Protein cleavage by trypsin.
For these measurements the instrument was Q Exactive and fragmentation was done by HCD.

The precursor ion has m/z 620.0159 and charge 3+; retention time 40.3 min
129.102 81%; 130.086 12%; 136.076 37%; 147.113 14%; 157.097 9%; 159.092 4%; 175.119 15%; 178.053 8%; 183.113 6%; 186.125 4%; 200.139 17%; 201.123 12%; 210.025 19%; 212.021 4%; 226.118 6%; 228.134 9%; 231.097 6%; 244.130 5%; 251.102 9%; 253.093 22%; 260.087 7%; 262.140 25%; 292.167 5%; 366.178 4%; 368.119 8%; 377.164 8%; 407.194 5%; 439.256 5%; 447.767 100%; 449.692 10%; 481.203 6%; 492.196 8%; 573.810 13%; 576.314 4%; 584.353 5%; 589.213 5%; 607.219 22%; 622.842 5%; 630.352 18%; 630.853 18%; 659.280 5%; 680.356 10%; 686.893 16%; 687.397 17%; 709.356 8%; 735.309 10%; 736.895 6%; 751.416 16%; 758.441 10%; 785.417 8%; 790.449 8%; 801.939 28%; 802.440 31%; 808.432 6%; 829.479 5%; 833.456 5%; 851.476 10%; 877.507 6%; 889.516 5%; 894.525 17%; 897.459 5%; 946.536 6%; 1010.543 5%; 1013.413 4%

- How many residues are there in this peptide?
  A total of 18 residues.

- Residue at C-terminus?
  Arginine (R)

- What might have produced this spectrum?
  GVVTEIIHDPGRGAPLAR
How sure: confident, 99%
Alternatives: nothing close

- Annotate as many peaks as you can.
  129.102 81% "a2"; 130.086 12% "?"; 136.076 37% "?"; 147.113 14% "?"; 157.097 9% "b2"; 159.092 4% "?"; 175.119 15% "y1"; 178.053 8% "?"; 183.113 6% "int VT-H2O"; 186.125 4% "?"; 200.139 17% "?"; 201.123 12% "int VT"; 210.025 19% "?"; 212.021 4% "?"; 226.118 6% "int GAP"; 228.134 9% "?"; 231.097 6% "int TE"; 244.130 5% "?"; 251.102 9% "?"; 253.093 22% "int HD"; 260.087 7% "?"; 262.140 25% "?"; 292.167 5% "?"; 366.178 4% "int IHD"; 368.119 8% "?"; 377.164 8% "?"; 407.194 5% "?"; 439.256 5% "y9-NH3^2"; 447.767 100% "y9^2"; 449.692 10% "?"; 481.203 6% "?"; 492.196 8% "?"; 573.810 13% "y11^2"; 576.314 4% "?"; 584.353 5% "y6"; 589.213 5% "?"; 607.219 22% "?"; 622.842 5% "?"; 630.352 18% "y12^2"; 630.853 18% "y12^2+i"; 659.280 5% "?"; 680.356 10% "?"; 686.893 16% "y13^2"; 687.397 17% "y13^2+i"; 709.356 8% "?"; 735.309 10% "?"; 736.895 6% "?"; 751.416 16% "y14^2"; 758.441 10% "?"; 785.417 8% "?"; 790.449 8% "?"; 801.939 28% "y15^2"; 802.440 31% "y15^2+i"; 808.432 6% "?"; 829.479 5% "?"; 833.456 5% "b17-H2O^2"; 851.476 10% "y16^2"; 877.507 6% "y9-NH3"; 889.516 5% "?"; 894.525 17% "y9"; 897.459 5% "?"; 946.536 6% "?"; 1010.543 5% "?"; 1013.413 4% "?"

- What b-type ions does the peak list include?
  b2.

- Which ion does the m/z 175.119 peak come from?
  m/z 175.119 is labelled y1, which refers to the last residue (R), charge 1+.

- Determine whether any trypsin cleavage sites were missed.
  Cleavage did not occur after R12; the total is 1.

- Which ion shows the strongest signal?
  For m/z 447.767, the assignment is y9^2: the last 9 residues (PGRGAPLAR), charge 2+.